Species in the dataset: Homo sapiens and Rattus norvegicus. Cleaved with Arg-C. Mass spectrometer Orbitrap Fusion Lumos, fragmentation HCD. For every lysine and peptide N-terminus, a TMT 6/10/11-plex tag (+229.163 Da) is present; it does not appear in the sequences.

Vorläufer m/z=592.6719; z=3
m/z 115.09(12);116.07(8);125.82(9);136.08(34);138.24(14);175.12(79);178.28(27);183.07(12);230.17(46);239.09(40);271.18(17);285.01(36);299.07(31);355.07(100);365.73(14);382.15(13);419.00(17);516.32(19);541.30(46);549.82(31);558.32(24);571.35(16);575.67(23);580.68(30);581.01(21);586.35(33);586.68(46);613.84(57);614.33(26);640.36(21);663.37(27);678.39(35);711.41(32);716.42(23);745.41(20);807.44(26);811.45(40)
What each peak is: imm(Y) at 136.08 | y1 at 175.12 | whole tag at 230.17 | y2-NH3 at 271.18 | b3-NH3 at 541.30 | b8^2 at 549.82 | b3 at 558.32 | b9^2 at 613.84 | b4-NH3 at 640.36 | b10^2 at 663.37 | y5 at 678.39 | b5-NH3 at 711.41 | y12^2 at 716.42 | y6 at 807.44
Rank 1: DGRVAQLEQVYIR (prob. 99%)
Modifications: only the fixed ones
Elemental formula: C75[13C]4H131N22[15N]O23
Theoretical neutral mass: 1774.9893 Da
Error: +2.6 ppm
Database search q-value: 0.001
Observed mass: 1774.994 Da
Order not fixed by the main ion series: G2-R3, V4-L7, Y11-I12